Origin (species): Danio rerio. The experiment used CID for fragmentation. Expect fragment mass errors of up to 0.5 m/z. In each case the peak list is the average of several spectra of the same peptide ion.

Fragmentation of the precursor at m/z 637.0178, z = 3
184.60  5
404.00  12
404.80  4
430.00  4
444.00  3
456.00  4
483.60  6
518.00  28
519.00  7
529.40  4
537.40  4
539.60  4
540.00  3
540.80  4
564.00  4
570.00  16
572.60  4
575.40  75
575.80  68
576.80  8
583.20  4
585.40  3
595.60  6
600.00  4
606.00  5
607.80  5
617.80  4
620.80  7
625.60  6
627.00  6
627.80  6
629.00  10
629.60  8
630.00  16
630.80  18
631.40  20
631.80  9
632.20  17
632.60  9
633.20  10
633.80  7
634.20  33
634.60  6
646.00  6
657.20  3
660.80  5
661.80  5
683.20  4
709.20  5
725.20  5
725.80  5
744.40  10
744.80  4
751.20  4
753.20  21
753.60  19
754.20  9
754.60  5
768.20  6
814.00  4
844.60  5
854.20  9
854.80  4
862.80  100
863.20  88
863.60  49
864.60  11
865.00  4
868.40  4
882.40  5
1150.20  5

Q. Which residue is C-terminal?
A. Lysine (K).

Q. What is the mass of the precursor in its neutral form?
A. Neutral mass: 1908.032 Da; formula: (m/z − 1.00728) × 3.

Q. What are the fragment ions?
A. {"y3": 404.00, "y11(2+)": 572.60, "y17(2+)": 862.80, "b12(2+)": 575.40, "b16(2+)": 753.20, "y17-18(2+)": 854.20, "b16-18(2+)": 744.40, "prec-18(3+)": 631.40}

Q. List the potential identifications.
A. ALPDLQAGSVVVLQGGEQK (secure, 98%)

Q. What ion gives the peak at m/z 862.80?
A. m/z 862.80 corresponds to y17(2+), i.e. the last 17 residues (PDLQAGSVVVLQGGEQK), charge 2+.